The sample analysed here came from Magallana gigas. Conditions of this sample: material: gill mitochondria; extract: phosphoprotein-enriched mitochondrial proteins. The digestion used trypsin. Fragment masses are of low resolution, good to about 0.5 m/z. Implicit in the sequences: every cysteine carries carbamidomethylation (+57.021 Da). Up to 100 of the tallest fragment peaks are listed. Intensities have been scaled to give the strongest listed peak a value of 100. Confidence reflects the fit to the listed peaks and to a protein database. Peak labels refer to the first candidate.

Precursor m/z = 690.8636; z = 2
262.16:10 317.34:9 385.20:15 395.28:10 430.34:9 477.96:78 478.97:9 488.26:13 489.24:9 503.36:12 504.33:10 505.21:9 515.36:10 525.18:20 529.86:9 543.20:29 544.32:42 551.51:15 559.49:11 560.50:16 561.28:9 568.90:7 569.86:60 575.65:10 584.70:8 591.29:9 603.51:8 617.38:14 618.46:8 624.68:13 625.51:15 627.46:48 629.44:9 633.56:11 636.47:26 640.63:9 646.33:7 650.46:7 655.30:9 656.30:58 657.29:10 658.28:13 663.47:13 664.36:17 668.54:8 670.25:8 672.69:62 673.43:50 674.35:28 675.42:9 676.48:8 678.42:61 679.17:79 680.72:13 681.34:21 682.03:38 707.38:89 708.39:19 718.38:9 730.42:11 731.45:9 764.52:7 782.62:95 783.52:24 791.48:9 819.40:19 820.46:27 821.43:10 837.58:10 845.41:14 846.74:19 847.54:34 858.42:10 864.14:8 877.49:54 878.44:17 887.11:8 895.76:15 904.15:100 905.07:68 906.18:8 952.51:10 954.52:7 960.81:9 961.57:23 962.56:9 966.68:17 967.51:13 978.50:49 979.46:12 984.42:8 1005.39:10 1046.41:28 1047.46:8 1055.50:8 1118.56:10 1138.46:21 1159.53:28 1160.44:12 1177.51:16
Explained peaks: 317.34 y3; 385.20 b3-H2O; 430.34 y4; 543.20 b5-H2O; 544.32 y5; 569.86 y10++; 646.33 a6; 656.30 b6-H2O; 657.29 b6-H2O 13C; 682.03 precursor-H2O++; 707.38 y6; 708.39 y6 13C; 820.46 y7; 821.43 y7 13C; 877.49 y8; 878.44 y8 13C; 978.50 y9; 979.46 y9 13C; 1138.46 y10; 1159.53 b10-H2O; 1160.44 b10-H2O 13C; 1177.51 b10
Call: ELCTGLYNLLGK [high, 99%]
Formula: C61H101N15O19S | Share of listed intensity explained: 30% | Cleavages seen: 9 of 11 | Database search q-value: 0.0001 | Order not shown by the fragments: E1-L2, G11-K12